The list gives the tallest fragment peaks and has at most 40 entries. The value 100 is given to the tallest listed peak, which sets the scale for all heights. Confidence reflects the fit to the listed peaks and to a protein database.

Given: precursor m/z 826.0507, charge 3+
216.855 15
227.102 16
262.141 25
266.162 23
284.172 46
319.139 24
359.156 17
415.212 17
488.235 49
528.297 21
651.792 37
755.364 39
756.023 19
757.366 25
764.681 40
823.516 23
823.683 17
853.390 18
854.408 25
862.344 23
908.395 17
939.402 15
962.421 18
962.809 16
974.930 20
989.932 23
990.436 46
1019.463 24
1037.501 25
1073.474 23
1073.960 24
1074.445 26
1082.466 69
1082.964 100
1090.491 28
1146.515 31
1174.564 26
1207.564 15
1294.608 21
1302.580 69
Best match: ALKGQYNFDHPDAFDNDLMHK - firm
Chemical formula: C110H158N30O34S
Calculated monoisotopic mass: 2475.1277 Da
Explained intensity: 64%
Bonds covered: 12 of 20
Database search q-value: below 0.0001
Species: Mus musculus
Stretches of unproven order: A1-L2, G4-Q5, N7-D9, P11-D12, F14-D15, N16-D17, H20-K21
Peak assignments: y2-H2O 266.16 | y2 284.17 | y3 415.21 | y4 528.30 | y11^2+ 651.79 | y6 757.37 | y19^3+ 764.68 | y15^2+ 908.40 | b17^2+ 974.93 | y16^2+ 989.93 | y16^2+ M+1 990.44 | y8 1019.46 | b9 1037.50 | y9-NH3 1073.47 | y18-NH3^2+ 1073.96 | y18^2+ 1082.47 | y18^2+ M+1 1082.96 | y9 1090.49 | y19^2+ 1146.52 | b10 1174.56 | y11 1302.58

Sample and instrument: Sample from Mus musculus. Sample conditions: strain: NRAS-mutated mouse melanoma cells; material: cultured melanoma cells; medium: HAM F-12 with 10% fetal bovine serum; extract: anti-ARAF immunoprecipitation, on-bead tryptic digest. Digestion: trypsin. Note that the data were acquired on Q Exactive HF-X with HCD fragmentation.